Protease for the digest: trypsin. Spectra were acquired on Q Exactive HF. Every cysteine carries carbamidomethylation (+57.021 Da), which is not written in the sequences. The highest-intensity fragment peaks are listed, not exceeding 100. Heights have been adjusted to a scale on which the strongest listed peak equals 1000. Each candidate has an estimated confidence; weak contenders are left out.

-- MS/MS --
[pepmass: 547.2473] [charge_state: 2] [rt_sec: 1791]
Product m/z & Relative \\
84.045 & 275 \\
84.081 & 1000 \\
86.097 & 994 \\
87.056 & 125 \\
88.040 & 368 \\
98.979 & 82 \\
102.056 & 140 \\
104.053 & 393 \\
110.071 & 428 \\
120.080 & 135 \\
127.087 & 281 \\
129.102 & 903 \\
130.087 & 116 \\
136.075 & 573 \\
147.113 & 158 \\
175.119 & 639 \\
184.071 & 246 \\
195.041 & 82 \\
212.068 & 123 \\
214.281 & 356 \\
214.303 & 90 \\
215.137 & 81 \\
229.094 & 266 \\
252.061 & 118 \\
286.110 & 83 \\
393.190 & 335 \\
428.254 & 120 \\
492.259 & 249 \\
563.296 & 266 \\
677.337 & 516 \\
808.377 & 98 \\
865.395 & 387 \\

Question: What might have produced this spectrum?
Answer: NNGMNAVSMR
Estimated confidence: almost certain

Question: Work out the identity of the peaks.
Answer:
  87.056 a1
  104.053 imm(M)
  175.119 y1
  212.068 b2-NH3
  229.094 b2
  286.110 b3
  393.190 y3
  492.259 y4
  563.296 y5
  677.337 y6
  808.377 y7
  865.395 y8

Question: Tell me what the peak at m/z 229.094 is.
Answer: m/z 229.094 is due to b2, that is, the first 2 residues (NN), charge 1+.

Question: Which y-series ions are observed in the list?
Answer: y1, y3, y4, y5, y6, y7 and y8.